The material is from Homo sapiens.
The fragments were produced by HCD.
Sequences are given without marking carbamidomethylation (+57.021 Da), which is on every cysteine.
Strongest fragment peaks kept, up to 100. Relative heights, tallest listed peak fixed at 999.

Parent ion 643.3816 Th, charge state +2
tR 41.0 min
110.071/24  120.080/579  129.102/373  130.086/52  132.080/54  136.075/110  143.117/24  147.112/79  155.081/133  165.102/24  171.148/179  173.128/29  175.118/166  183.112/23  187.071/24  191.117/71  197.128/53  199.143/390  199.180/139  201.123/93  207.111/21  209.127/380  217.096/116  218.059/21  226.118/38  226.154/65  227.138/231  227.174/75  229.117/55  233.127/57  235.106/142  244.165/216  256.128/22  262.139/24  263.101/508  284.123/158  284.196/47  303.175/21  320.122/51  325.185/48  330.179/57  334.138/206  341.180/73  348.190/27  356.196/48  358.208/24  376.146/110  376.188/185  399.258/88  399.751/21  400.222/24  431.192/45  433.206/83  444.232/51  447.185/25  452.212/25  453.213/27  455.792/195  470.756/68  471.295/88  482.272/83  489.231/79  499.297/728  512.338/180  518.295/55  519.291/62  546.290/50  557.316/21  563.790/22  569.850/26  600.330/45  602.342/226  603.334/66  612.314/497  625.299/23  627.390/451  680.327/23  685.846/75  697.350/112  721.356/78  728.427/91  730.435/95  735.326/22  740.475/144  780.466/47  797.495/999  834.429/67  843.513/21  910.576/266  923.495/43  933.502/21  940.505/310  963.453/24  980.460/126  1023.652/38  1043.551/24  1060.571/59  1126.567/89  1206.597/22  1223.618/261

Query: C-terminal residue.
Arginine (R)

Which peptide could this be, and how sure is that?
FDILGIKPVQR (confidence 0.99)

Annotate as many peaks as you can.
175.118 = y(1); 303.175 = y(2); 499.297 = y(4); 627.390 = y(5); 740.475 = y(6); 797.495 = y(7); 910.576 = y(8); 455.792 = y(8)++; 1023.652 = y(9); 512.338 = y(9)++; 569.850 = y(10)++; 263.101 = b(2); 376.188 = b(3); 546.290 = b(5); 482.272 = y(4)-NH3; 780.466 = y(7)-NH3; 235.106 = a(2); 348.190 = a(3); 518.295 = a(5); 197.128 = int(PV); 199.180 = int(IL-CO); 201.123 = int(DI-CO); 226.154 = int(KP); 227.174 = int(IL); 229.117 = int(DI); 284.196 = int(ILG); 325.185 = int(PVQ); 120.080 = imm(F)